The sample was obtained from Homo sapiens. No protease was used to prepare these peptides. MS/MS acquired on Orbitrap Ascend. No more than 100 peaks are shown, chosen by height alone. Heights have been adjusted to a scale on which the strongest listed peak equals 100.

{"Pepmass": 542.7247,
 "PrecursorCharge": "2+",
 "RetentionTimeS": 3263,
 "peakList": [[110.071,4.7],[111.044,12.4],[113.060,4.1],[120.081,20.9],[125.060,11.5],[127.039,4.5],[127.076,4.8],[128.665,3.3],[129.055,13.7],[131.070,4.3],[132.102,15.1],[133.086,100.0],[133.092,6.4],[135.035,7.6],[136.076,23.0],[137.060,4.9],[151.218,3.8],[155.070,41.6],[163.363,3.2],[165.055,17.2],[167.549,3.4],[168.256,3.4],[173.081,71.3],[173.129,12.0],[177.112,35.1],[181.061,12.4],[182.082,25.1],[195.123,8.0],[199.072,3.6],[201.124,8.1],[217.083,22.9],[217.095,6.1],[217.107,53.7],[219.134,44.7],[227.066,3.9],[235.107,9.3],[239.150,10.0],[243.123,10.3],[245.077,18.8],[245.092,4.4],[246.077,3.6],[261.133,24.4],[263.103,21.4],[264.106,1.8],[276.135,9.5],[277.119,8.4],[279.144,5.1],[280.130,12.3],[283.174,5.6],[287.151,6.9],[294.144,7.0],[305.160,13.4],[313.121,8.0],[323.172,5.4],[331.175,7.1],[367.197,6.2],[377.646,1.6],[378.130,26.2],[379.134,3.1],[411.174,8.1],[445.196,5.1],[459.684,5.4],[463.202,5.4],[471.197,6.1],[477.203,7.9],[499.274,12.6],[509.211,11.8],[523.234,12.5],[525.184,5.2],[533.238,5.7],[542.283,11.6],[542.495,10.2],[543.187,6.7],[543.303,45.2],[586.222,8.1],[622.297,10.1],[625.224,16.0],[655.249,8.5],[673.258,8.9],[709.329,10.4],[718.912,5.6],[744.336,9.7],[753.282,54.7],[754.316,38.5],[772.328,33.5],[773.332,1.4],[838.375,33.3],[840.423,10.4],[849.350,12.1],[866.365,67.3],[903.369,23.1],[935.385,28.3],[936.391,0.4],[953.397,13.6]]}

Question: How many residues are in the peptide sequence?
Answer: It has 9 residues.

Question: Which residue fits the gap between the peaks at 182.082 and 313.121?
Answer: The residue matching the gap of 131.039 is methionine (M), residue mass 131.040.

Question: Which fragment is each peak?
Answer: y1 = 182.082, y2 = 313.121, b4 = 471.197, b5 = 586.222, b6 = 673.258, b7 = 772.328, b8 = 903.369, b6-18 = 655.249, b7-18 = 754.316, a7 = 744.336, imm(H) = 110.071, imm(F) = 120.081, imm(Y) = 136.076, b7 isotope = 773.332

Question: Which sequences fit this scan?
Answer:
1. FAHDDSVMY [99%]
Probably co-isolated: DENEHQLSL (2+, m/z 542.75): y1 = 132.102, y2 = 219.134, b2 = 245.077, b5 = 625.224, b6 = 753.282, y7 = 840.423, b7 = 866.365, b8 = 953.397